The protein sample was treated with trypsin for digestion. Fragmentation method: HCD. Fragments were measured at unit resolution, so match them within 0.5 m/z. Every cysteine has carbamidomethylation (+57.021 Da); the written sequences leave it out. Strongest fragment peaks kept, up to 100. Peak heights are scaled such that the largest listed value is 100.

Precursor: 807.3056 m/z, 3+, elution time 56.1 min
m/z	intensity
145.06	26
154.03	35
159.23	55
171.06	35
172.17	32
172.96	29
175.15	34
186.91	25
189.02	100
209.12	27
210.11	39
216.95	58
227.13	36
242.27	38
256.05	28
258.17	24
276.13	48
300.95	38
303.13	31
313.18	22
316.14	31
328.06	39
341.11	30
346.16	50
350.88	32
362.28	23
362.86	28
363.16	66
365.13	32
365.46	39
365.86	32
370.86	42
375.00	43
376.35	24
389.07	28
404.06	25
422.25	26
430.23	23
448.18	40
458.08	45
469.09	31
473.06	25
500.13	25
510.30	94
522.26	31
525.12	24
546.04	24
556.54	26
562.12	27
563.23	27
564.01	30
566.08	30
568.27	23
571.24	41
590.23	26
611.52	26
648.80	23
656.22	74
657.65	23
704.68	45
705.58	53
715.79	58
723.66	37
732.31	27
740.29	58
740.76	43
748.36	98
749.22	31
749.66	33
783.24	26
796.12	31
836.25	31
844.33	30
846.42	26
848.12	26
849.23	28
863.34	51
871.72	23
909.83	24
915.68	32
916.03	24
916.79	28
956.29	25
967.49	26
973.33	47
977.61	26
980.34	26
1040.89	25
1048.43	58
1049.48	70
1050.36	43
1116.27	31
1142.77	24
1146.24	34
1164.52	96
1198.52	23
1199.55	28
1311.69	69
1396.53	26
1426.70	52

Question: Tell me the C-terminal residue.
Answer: Arginine (R).

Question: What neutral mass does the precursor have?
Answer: 2418.895 Da, obtained as 3 × (m/z − 1.00728).

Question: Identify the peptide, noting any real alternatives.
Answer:
#1 SEDGSDCGDADFDWDHTFSTR (99%)

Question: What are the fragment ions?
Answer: immonium W at 159.23; y1 at 175.15; a2 at 189.02; y2-H2O at 258.17; y2 at 276.13; y3 at 363.16; b4 at 389.07; y12(3+) at 500.13; y4 at 510.30; a6 at 563.23; y10(2+) at 656.22; y6 at 748.36; y6 13C at 749.22; y12(2+) at 749.66; y7-NH3 at 846.42; y7 at 863.34; y15(2+) at 915.68; b17(2+) at 956.29; y16(2+) at 973.33; y8 at 1049.48; y8 13C at 1050.36; y9 at 1164.52; y10 at 1311.69; y11 at 1426.70

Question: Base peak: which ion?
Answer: The peak at m/z 189.02 is assigned to a2, which represents the first 2 residues (SE), charge 1+, minus CO.

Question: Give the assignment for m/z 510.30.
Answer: That peak, m/z 510.30, is y4: the last 4 residues (FSTR), charge 1+.

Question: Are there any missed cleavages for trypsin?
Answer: Missed cleavages: none.

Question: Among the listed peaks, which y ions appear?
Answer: y1, y2, y3, y4, y6, y7, y8, y9, y10, y11, y12, y15 and y16.